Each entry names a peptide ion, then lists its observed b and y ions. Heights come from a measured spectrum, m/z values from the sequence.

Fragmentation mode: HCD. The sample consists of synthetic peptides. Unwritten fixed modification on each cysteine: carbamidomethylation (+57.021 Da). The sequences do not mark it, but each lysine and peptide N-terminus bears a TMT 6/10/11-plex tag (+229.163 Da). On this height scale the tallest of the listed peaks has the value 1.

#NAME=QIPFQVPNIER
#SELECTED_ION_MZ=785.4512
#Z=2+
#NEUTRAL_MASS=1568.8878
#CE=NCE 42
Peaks
175.119 0.21 y1
304.162 0.03 y2
358.229 1.00 b1
417.246 0.03 y3
471.313 0.34 b2
628.341 0.16 y5
715.434 0.06 b4
727.410 0.05 y6
843.493 0.10 b5
855.468 0.03 y7
942.561 0.04 b6
1002.537 0.03 y8
1099.589 0.28 y9
1212.674 0.05 y10

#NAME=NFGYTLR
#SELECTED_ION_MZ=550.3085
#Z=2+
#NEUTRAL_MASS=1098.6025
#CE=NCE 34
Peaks
175.119 1.00 y1
288.203 0.09 y2
344.213 0.29 b1
389.251 0.04 y3
491.282 0.15 b2
548.303 0.35 b3
552.314 0.02 y4
609.336 0.15 y5
711.366 0.52 b4
756.404 0.22 y6
812.414 0.73 b5
925.498 0.26 b6

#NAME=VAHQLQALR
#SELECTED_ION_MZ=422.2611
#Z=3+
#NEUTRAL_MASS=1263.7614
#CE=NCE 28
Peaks
175.119 0.18 y1
269.171 0.28 b3²⁺
288.203 0.06 y2
300.695 0.01 y5²⁺
329.239 0.10 b1
333.200 1.00 b4²⁺
359.240 0.25 y3
389.742 0.13 b5²⁺
400.276 0.57 b2
433.254 0.03 y7²⁺
453.772 0.10 b6²⁺
468.772 0.03 y8²⁺
487.299 0.66 y4
489.290 0.06 b7²⁺
537.335 0.75 b3
600.383 0.72 y5
665.393 0.04 b4
728.441 0.28 y6

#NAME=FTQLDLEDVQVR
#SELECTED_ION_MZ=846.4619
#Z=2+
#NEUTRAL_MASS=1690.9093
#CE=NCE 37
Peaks
175.119 0.42 y1
274.187 0.07 y2
377.239 0.38 b1
402.246 0.08 y3
478.286 0.19 b2
501.314 1.00 y4
606.345 0.29 b3
616.341 0.18 y5
719.429 0.13 b4
745.384 0.05 y6
834.456 0.49 b5
858.468 0.41 y7
947.540 0.08 b6
973.495 0.11 y8
1076.583 0.07 b7
1086.579 0.09 y9
1191.609 0.30 b8
1214.638 0.06 y10
1290.678 0.06 b9
1315.685 0.15 y11
1418.736 0.04 b10
1517.805 0.04 b11